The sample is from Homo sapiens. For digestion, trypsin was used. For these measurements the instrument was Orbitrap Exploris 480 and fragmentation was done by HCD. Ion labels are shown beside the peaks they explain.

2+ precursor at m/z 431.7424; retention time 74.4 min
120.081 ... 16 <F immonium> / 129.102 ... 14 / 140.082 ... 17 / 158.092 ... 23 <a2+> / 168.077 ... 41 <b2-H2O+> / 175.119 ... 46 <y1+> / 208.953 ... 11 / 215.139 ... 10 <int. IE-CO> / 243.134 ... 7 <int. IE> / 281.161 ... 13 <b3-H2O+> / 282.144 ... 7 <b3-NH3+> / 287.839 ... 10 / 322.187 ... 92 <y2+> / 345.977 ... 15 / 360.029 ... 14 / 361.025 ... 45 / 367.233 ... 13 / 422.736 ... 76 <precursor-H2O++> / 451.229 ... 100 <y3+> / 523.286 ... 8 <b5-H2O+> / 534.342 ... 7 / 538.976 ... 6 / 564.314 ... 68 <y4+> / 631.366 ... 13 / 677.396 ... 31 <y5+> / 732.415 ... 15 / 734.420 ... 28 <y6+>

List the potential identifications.
#1 QGLIEFR - 0.99

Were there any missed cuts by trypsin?
None were missed.